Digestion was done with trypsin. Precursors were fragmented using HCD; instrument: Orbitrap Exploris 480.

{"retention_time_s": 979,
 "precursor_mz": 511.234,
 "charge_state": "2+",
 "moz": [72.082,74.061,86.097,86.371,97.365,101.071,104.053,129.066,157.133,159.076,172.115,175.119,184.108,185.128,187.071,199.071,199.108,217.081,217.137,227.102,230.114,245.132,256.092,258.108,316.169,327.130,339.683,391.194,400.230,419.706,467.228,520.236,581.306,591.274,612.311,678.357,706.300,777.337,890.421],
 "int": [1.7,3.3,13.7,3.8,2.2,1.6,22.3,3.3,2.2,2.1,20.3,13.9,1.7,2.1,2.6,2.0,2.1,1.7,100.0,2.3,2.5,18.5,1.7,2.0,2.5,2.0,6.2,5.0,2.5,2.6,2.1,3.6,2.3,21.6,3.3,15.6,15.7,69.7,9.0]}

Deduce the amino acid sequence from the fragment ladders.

The precursor appears at m/z 511.234 with charge 2+; its neutral mass is 1020.453 Da.

y series, reading in from the C-terminus, initial value water plus a proton (19.018):
y1 175.119: +156.101 = R
y3 391.194: +216.075 = tentatively C + L/I, or D + T, or E + S, order unknown
y4 520.236: +129.042 = E
y5 591.274: +71.038 = A
y6 706.300: +115.026 = D
y7 777.337: +71.037 = A
y8 890.421: +113.084 = L/I
From: last y ion; to: whole peptide (MH+); difference: 131.04 = M

The b-ion series, read from the N-terminus, with a start of 1.007 (one proton):
b2 245.132: +244.125 = tentatively F + P, or L/I + M, order unknown
b3 316.169: +71.037 = A

Result: MLADAE(216.075 Da)R, incomplete where a mass is shown. I and L are not distinguished.

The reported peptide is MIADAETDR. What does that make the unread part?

- TD: calculated 216.075, observed 216.075
Peptide mass: 1020.455 Da (calculated).

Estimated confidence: almost certain, 99%
Fragment annotation: 217.137 [a2], 777.337 [y7], 104.053 [imm. M], 591.274 [y5], 245.132 [b2], 706.300 [y6], 175.119 [y1], 86.097 [imm. L/I], 890.421 [y8], 391.194 [y3], 520.236 [y4], 74.061 [imm. T], 187.071 [AD internal], 316.169 [b3], 157.133 [IA-CO internal], 185.128 [IA internal], 159.076 [AD-CO internal], 199.071 [TD-H2O internal], 258.108 [ADA internal], 217.081 [TD internal]